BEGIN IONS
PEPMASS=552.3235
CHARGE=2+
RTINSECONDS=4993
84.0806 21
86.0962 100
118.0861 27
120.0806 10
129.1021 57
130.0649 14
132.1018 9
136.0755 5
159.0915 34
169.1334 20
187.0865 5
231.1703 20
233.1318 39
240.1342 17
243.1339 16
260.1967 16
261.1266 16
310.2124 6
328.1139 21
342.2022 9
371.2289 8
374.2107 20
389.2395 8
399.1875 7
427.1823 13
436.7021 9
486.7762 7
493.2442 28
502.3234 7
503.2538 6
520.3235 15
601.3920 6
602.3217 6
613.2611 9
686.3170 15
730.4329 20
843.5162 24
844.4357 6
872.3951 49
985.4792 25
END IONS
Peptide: M(ox)LIEVIEKL [0.99]
Calculated monoisotopic mass: 1102.6308 Da | Error: +1.5 ppm | Share of listed intensity explained: 46% | Cleavages seen: 7 of 8 | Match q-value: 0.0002 | Precursor neutral mass: 1102.632 Da | Order not shown by the fragments: M1-L2
Fragment annotation:
84.08 K-NH3 immonium
86.10 L/I immonium
132.10 y1
233.13 a2
260.20 y2
261.13 b2
310.21 b3-CH4SO
342.20 int IEV
371.23 y3-H2O
374.21 b3
389.24 y3
486.78 b8++
502.32 y4
503.25 b4
520.32 p-CH4SO++
601.39 y5
602.32 b5
730.43 y6
843.52 y7

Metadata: In terms of species, the sample is from Homo sapiens. Protease digestion: not performed. Instrument: Orbitrap Fusion (fragmentation by HCD).